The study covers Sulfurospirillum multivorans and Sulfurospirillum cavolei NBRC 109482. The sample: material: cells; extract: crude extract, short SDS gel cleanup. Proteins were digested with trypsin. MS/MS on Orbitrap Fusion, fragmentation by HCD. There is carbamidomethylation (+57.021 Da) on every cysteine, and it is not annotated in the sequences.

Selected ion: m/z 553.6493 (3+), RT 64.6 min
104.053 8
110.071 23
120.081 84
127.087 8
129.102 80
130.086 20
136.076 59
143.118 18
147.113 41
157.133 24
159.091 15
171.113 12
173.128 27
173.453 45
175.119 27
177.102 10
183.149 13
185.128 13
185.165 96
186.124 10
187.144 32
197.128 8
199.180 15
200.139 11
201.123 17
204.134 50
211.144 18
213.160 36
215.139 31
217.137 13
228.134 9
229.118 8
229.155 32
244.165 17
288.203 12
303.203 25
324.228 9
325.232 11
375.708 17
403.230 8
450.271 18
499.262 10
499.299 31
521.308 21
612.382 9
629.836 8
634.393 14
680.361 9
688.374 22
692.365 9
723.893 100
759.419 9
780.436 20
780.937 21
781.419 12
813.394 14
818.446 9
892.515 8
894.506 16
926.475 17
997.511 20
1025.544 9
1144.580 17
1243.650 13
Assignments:
147.11 → y1
204.13 → y2
303.20 → y3
450.27 → y4
521.31 → y5
634.39 → y6
688.37 → y12^2
723.89 → y13^2
780.44 → y14^2
213.16 → b2
781.42 → b7
894.51 → b8
1025.54 → b9
129.10 → y1-H2O
130.09 → y1-NH3
186.12 → y2-H2O
185.17 → a2
157.13 → int(IA-CO)
185.13 → int(IA)
104.05 → M immonium
120.08 → F immonium
780.94 → y14^2 isotope
Rank 1: VIAPRDELMIAFVGK
Estimated probability: 0.99
Error: +2.1 ppm; Explained intensity: 51%; Bond coverage: 11 of 14; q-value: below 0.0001; Source protein: CTP synthase (pyrG, A0AA86E141); Location: 286-300; Neutral mass: 1657.926 Da